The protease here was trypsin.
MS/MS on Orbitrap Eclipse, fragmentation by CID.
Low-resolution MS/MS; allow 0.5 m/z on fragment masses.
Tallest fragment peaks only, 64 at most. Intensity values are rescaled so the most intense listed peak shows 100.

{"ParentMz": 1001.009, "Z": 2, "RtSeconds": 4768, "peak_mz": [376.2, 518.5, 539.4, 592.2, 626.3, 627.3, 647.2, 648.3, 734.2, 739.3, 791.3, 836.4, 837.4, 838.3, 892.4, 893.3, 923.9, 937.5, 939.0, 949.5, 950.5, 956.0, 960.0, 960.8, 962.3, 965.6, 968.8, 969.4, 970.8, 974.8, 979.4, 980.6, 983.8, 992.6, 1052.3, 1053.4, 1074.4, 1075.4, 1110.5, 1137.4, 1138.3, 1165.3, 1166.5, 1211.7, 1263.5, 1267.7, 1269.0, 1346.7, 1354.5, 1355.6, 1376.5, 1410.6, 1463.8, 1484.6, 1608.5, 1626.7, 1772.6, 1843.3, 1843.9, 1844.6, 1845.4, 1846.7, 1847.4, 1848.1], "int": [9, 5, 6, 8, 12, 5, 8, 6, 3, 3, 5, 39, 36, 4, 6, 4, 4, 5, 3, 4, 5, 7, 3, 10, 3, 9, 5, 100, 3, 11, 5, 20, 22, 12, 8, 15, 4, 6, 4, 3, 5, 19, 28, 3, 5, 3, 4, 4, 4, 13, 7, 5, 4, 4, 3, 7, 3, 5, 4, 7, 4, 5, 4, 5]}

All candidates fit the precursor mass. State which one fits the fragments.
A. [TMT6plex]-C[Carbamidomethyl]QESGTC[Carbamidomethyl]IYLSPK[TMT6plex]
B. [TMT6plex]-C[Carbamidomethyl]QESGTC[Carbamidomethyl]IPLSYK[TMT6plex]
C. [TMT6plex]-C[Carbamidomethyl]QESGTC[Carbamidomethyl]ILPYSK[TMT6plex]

(B)
Matched b and y ions: 12 for A, 15 for B and 13 for C.

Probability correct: 0.99
Matched peaks: 376.2 [y1]; 539.4 [y2]; 626.3 [y3]; 739.3 [y4]; 836.4 [y5]; 949.5 [y6]; 1267.7 [y9]; 1354.5 [y10]; 647.2 [b3]; 734.2 [b4]; 791.3 [b5]; 892.4 [b6]; 1052.3 [b7]; 1165.3 [b8]; 1137.4 [a8]; 627.3 [y3 13C]; 893.3 [b6 13C]